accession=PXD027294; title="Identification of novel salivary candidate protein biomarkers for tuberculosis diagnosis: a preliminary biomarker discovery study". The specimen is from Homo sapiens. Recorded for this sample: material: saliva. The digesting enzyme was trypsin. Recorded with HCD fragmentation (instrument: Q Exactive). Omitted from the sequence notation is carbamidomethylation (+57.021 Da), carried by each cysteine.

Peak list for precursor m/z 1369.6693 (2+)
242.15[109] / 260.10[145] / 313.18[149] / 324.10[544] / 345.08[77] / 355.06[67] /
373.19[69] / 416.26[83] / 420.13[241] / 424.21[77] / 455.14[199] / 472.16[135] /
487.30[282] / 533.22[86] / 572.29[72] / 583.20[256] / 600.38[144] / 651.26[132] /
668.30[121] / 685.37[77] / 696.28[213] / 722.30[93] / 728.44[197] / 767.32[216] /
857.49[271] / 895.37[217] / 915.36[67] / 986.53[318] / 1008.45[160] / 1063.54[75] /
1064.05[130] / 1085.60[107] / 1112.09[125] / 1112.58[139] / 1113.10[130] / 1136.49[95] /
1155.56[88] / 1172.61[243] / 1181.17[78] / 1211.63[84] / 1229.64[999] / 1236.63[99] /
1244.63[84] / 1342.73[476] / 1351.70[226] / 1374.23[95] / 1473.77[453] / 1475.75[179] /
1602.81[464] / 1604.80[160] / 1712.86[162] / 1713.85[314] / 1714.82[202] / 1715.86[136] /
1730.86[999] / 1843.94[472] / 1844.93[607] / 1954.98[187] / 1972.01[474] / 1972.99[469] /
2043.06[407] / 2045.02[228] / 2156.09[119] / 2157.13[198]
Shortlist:
1) YCMQLAQIQEMIGSVEEQLAQLR (confident)
Formula: C116H192N32O38S3
Precursor error: +0.1 ppm
Share of listed intensity explained: 72%
Backbone bonds with an ion: 19 of 22
Species: Homo sapiens
Measured neutral mass: 2737.324 Da
Matched peaks:
| m/z | ion |
|---|---|
| 416.26 | y3 |
| 487.30 | y4 |
| 600.38 | y5 |
| 728.44 | y6 |
| 857.49 | y7 |
| 986.53 | y8 |
| 1085.60 | y9 |
| 1172.61 | y10 |
| 1229.64 | y11 |
| 1342.73 | y12 |
| 1473.77 | y13 |
| 1602.81 | y14 |
| 1730.86 | y15 |
| 1843.94 | y16 |
| 1972.01 | y17 |
| 2043.06 | y18 |
| 324.10 | b2 |
| 455.14 | b3 |
| 583.20 | b4 |
| 696.28 | b5 |
| 767.32 | b6 |
| 895.37 | b7 |
| 1008.45 | b8 |
| 1211.63 | y11-H2O |
| 1712.86 | y15-H2O |
| 1713.85 | y15-NH3 |
| 1954.98 | y17-NH3 |
| 242.15 | QL internal |
| 260.10 | MQ internal |
| 313.18 | QLA internal |
| 373.19 | MQL internal |
| 420.13 | CMQ internal |
| 533.22 | CMQL internal |
| 1844.93 | y16 isotope |